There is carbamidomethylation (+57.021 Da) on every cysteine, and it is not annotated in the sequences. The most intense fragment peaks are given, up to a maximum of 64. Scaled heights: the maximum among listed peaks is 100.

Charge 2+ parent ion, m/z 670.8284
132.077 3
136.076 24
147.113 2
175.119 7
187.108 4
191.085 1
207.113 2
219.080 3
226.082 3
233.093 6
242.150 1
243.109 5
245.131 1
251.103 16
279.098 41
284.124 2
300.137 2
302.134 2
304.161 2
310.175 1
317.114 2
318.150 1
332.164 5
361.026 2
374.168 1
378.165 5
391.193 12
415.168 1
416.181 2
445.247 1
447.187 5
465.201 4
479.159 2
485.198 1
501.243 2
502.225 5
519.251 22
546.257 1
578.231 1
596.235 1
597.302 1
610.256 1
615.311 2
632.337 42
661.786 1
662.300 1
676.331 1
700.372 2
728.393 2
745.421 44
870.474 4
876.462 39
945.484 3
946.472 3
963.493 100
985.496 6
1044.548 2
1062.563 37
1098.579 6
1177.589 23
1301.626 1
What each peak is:
175.119 y1 +R
304.161 y2 +E
391.193 y3 +S
519.251 y4 +Q
632.337 y5 +L
745.421 y6 +L
876.462 y7 +M
963.493 y8 +S
1062.563 y9 +V
1177.589 y10 +D
279.098 b2 +YD
378.165 b3 +V
465.201 b4 +S
596.235 b5 +M
374.168 y3-NH3
501.243 y4-H2O
502.225 y4-NH3
615.311 y5-NH3
728.393 y6-NH3
945.484 y8-H2O
946.472 y8-NH3
1044.548 y9-H2O
447.187 b4-H2O
578.231 b5-H2O
251.103 a2
187.108 VS internal
191.085 SM-CO internal
219.080 SM internal
242.150 LQ internal
245.131 ML internal
284.124 DVS-H2O internal
300.137 VSM-H2O internal
302.134 DVS internal
318.150 VSM internal
332.164 SML internal
445.247 SMLL internal
136.076 imm Y
Candidates, best first:
1) YDVSMLLQSER (0.99)
Formula: C57H93N15O20S; Precursor error: -1.5 ppm; Share of listed intensity explained: 89%; Backbone bonds with an ion: 10 of 10; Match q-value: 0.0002; From protein: Nesprin-1-like isoform X1 (LOC113497210, A0A7E5VVT2); Location: 13122-13132; Taxon: Trichoplusia ni; Residues the ladder does not order: none

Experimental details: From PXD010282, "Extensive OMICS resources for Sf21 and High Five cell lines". The study's record names Spodoptera frugiperda and Trichoplusia ni. Conditions of this sample: strain: High Five; material: cells; extract: tryptic peptides, high pH reversed-phase prefractionated; method: MaxQuant Andromeda peak list, HCD FTMS. Digestion enzyme: trypsin. The peak lists were processed by MaxQuant, which moves fragments of known charge to their 1+ m/z.